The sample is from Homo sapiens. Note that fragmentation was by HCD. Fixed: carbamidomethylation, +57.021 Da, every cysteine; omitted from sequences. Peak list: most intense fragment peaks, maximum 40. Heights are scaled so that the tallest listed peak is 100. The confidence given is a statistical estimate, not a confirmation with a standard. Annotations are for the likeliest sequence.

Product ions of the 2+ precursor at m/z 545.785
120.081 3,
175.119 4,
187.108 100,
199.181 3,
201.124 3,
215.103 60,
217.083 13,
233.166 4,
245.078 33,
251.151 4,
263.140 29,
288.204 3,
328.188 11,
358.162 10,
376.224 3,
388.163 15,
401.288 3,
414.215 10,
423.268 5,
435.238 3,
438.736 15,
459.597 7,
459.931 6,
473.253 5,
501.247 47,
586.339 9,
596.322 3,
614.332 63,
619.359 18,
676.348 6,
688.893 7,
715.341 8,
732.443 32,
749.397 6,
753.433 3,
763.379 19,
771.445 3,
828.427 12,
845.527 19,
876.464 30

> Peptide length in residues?
Residue count: 9.

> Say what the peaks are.
y(2) +PF (263.14), y(3) +I (376.22), y(5) +YH (676.35), y(6) +S (763.38), y(7) +L (876.46), y(7)^2+ (438.74), b(2) +DV (215.10), b(3) +L (328.19), b(6) +SYH (715.34), b(7) +I (828.43), a(2) (187.11), int(LS) (201.12), int(HI) (251.15), int(SYH) (388.16), int(YHI) (414.22), int(LSYH) (501.25), immonium F (120.08)

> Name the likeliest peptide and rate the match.
DVLSYHIPF
Certainty: 0.99

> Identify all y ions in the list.
y2, y3, y5, y6 and y7.

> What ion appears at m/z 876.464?
m/z 876.464, ion y(7), the last 7 residues (LSYHIPF), charge 1+.

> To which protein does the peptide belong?
Nck-associated protein 1 (NCKAP1, Q9Y2A7), residues 926 to 934.

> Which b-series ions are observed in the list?
b2, b3, b6 and b7.